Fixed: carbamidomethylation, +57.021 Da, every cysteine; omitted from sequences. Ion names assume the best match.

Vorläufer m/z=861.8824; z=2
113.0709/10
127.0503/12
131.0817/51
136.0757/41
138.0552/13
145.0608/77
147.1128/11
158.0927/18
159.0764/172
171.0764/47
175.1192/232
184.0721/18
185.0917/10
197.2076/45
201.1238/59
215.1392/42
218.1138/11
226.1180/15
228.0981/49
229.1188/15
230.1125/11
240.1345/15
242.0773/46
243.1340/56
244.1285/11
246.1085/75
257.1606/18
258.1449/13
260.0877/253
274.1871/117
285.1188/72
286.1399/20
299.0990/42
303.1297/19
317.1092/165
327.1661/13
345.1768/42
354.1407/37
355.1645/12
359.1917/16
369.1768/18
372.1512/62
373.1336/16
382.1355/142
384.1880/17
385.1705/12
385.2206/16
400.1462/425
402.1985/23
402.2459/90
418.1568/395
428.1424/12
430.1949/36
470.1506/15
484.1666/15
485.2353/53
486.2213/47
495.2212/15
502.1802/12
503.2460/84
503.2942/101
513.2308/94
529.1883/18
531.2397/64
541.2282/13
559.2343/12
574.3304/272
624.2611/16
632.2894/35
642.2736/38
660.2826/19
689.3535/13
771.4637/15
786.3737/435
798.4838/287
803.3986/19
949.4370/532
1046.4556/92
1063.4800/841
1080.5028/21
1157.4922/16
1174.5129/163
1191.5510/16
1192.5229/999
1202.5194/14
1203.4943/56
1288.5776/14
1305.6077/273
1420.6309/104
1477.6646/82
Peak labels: [(175.1192, "y1"), (274.1871, "y2"), (402.2459, "y3"), (503.2942, "y4"), (574.3304, "y5"), (689.3535, "y6"), (786.3737, "y7"), (949.4370, "y8"), (1063.4800, "y9"), (1192.5229, "y10"), (1305.6077, "y11"), (1420.6309, "y12"), (1477.6646, "y13"), (159.0764, "b2"), (246.1085, "b3"), (303.1297, "b4"), (418.1568, "b5"), (531.2397, "b6"), (660.2826, "b7"), (158.0927, "y1-NH3"), (257.1606, "y2-NH3"), (385.2206, "y3-NH3"), (1046.4556, "y9-NH3"), (1174.5129, "y10-H2O"), (1288.5776, "y11-NH3"), (228.0981, "b3-H2O"), (285.1188, "b4-H2O"), (400.1462, "b5-H2O"), (513.2308, "b6-H2O"), (642.2736, "b7-H2O"), (131.0817, "a2"), (218.1138, "a3"), (503.2460, "a6"), (632.2894, "a7"), (127.0503, "int(GS-H2O)"), (145.0608, "int(GS)"), (201.1238, "int(DI-CO)"), (215.1392, "int(IE-CO)"), (229.1188, "int(DI)"), (230.1125, "int(TQ)"), (242.0773, "int(SGD-H2O)"), (243.1340, "int(IE)"), (260.0877, "int(SGD)"), (286.1399, "int(GDI)"), (317.1092, "int(GSGD)"), (136.0757, "immonium Y")]
Candidates:
1. TGSGDIENYN(-nh3)DATQVR (confidence 75%)
Precursor neutral mass: 1721.750 Da

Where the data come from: Species sampled: Homo sapiens. Protease for the digest: trypsin. Measured on Q Exactive HF.